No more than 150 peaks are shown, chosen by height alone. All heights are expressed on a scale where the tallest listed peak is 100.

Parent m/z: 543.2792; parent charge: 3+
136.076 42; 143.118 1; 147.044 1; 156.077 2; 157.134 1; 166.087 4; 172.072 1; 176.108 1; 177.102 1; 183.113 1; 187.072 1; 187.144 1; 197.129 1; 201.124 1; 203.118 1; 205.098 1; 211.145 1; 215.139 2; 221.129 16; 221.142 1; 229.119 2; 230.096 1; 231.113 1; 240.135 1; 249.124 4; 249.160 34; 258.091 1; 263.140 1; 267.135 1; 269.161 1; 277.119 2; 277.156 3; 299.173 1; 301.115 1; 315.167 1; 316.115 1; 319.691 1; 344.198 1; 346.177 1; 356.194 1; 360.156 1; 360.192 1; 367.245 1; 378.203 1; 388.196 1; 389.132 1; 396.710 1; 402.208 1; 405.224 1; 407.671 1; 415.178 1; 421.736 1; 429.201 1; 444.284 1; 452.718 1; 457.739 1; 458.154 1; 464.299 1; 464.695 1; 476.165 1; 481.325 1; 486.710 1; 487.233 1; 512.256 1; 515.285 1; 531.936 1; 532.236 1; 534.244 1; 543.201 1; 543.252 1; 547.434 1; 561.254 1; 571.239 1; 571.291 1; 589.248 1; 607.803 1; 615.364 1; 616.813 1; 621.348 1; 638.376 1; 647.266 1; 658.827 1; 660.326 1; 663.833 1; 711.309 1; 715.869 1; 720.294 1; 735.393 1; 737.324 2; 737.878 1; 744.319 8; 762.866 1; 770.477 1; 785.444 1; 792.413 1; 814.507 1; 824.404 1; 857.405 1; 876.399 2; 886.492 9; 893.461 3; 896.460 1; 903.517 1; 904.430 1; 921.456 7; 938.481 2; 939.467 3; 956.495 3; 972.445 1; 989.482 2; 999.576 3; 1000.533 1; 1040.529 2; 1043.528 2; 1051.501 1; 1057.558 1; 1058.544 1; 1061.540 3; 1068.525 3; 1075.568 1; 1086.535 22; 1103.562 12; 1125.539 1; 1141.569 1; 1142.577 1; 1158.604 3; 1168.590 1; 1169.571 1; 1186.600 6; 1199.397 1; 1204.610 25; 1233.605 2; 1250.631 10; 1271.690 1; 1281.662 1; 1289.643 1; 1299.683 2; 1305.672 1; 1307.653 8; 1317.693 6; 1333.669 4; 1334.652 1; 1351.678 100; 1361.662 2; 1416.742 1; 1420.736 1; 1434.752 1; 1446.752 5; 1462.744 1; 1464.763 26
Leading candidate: YITFPIRRDNGEF (confidence 0.99)
Intensity explained: 66%
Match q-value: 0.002
From protein: Glutamate dehydrogenase (gdh-1, Q23621)
Protein positions: 95-107
Order taken from the database: P5-R7, R8-E12
Peak annotations:
imm Y: 136.08
y1+: 166.09
internal-NG: 172.07
internal-GE: 187.07
internal-IT-CO: 187.14
internal-IT-H2O: 197.13
internal-PI: 211.15
internal-IT: 215.14
internal-TF-CO: 221.13
internal-TF-H2O: 231.11
internal-TF: 249.12
a2+: 249.16
y2-H2O+: 277.12
b2+: 277.16
internal-NGE: 301.12
internal-TFP: 346.18
y6-H2O++: 360.16
b3-H2O+: 360.19
internal-PIR: 367.25
b3+: 378.20
y10-H2O++: 616.81
internal-PIRRD: 638.38
y6-NH3+: 720.29
y6+: 737.32
y7-NH3+: 876.40
y8-NH3+: 989.48
y9-NH3+: 1086.54
y9+: 1103.56
y10-NH3+: 1233.61
y10+: 1250.63
y11-H2O+: 1333.67
y11-NH3+: 1334.65
y11+: 1351.68
a12+: 1434.75
y12-H2O+: 1446.75
b12+: 1462.74
y12+: 1464.76

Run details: Organism of origin: Caenorhabditis elegans. For digestion, chymotrypsin was used.